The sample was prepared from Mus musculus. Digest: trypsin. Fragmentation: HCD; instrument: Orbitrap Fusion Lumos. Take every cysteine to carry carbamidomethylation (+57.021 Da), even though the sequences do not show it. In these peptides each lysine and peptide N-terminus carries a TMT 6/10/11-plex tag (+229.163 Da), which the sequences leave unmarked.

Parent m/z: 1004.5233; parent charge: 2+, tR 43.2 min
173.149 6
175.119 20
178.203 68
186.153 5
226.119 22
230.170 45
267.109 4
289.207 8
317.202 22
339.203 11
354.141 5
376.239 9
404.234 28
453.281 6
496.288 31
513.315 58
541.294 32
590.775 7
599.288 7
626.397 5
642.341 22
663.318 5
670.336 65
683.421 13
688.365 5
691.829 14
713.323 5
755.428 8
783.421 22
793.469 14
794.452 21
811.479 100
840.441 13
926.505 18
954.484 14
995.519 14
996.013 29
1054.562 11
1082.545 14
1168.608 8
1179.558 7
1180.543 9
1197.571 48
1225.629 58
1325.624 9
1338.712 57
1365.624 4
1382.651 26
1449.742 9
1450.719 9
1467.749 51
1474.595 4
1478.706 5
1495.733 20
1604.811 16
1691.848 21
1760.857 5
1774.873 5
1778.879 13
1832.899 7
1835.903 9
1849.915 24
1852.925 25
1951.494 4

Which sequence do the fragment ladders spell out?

The precursor ion at m/z 1004.5233 carries charge 2+, so its neutral mass is 2007.032 Da.

y ions: C-terminus first, starting mass water plus a proton (19.018):
y1 175.119: +156.101 = R
y ion 513.315: +338.196 = an unread stretch
y ion 626.397: +113.082 = L/I
y ion 683.421: +57.024 = G
y ion 811.479: +128.058 = Q
y ion 926.505: +115.026 = D
y ion 1054.562: +128.057 = Q
y ion 1168.608: +114.046 = N
y ion 1225.629: +57.021 = G
y ion 1338.712: +113.083 = L/I
y ion 1467.749: +129.037 = E
y ion 1604.811: +137.062 = H
y ion 1691.848: +87.037 = S
Between the last y ion and the whole peptide (MH+): 316.19 = S with the terminal +229.16

b series, N-terminal end first, starting from the mass of a proton (1.007):
b1 317.202: +316.195 = S with the terminal +229.16
b2 404.234: +87.032 = S
b3 541.294: +137.060 = H
b4 670.336: +129.042 = E
b5 783.421: +113.085 = L/I
b6 840.441: +57.020 = G
b7 954.484: +114.043 = N
b8 1082.545: +128.061 = Q
b9 1197.571: +115.026 = D
b10 1325.624: +128.053 = Q
b11 1382.651: +57.027 = G
b12 1495.733: +113.082 = L/I

Sequence with mass gaps: SSHELGNQDQGL[338.196 Da]R. Mass does not tell L from I, so L stands for either.

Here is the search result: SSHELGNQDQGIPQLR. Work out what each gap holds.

The gap of 338.196 is PQL, calculated 338.195.
The whole peptide comes to 2007.034 Da, against 2007.032 measured.

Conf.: high, 99%
Peak assignments:
ion	m/z
y1+	175.119
int(PQ)	226.119
intact tag	230.170
int(HE)	267.109
a1+	289.207
b1+	317.202
int(IPQ)	339.203
int(SHE)	354.141
a2+	376.239
b2+	404.234
y4-NH3+	496.288
y4+	513.315
b3+	541.294
b9-NH3++	590.775
b9++	599.288
y5+	626.397
a4+	642.341
b10++	663.318
b4+	670.336
y6+	683.421
b11++	691.829
a5+	755.428
b5+	783.421
y7-NH3+	794.452
y7+	811.479
b6+	840.441
y8+	926.505
b7+	954.484
parent-H2O++	995.519
parent-NH3++	996.013
y9+	1054.562
b8+	1082.545
y10+	1168.608
b9-H2O+	1179.558
b9-NH3+	1180.543
b9+	1197.571
y11+	1225.629
b10+	1325.624
y12+	1338.712
b11-NH3+	1365.624
b11+	1382.651
y13-H2O+	1449.742
y13-NH3+	1450.719
y13+	1467.749
b12-NH3+	1478.706
b12+	1495.733
y14+	1604.811
y15+	1691.848